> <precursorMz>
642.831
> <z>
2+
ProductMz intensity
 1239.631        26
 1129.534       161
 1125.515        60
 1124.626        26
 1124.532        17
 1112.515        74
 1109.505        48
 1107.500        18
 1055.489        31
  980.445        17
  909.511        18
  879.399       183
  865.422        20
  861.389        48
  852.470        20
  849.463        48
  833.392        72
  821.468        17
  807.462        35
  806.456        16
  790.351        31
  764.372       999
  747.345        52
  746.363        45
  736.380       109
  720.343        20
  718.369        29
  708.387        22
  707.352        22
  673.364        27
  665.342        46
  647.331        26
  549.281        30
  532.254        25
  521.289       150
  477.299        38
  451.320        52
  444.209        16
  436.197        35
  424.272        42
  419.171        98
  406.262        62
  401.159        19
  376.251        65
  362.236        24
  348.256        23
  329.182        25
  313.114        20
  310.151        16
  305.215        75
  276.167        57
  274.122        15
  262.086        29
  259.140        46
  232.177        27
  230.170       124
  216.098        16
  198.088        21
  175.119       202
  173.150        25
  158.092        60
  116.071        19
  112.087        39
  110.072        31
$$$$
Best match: (tmtpro)-TN(deam)GSALC(cam)TR [confident]
Mods: a TMTpro tag on the N-terminus, deamidation on N2 and carbamidomethylation on C7
Monoisotopic mass: 1283.6464 Da
Cleavages seen: 8 of 8
Protein: Protein flightless-1 homolog (FLII, Q13045)
Location: 1061-1069
Measured neutral mass: 1283.647 Da
Residues the ladder does not order: none
Matched peaks: [(112.087, "imm. R-NH3"), (158.092, "y1-NH3+"), (175.119, "y1+"), (198.088, "internal GSA-H2O"), (216.098, "internal GSA"), (259.140, "y2-NH3+"), (262.086, "internal C(cam)T"), (274.122, "internal LC(cam)"), (276.167, "y2+"), (305.215, "tag ion"), (329.182, "internal GSAL"), (406.262, "b1+"), (419.171, "y3-NH3+"), (436.197, "y3+"), (521.289, "b2+"), (532.254, "y4-NH3+"), (549.281, "y4+"), (647.331, "b4-H2O+"), (665.342, "b4+"), (707.352, "y6+"), (708.387, "a5+"), (718.369, "b5-H2O+"), (736.380, "b5+"), (746.363, "y7-H2O+"), (747.345, "y7-NH3+"), (764.372, "y7+"), (821.468, "a6+"), (849.463, "b6+"), (861.389, "y8-H2O+"), (879.399, "y8+")]

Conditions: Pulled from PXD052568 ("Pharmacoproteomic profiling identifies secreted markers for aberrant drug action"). The sample was sourced from Homo sapiens. Sample conditions: strain: HepaRG. Digestion was done with trypsin.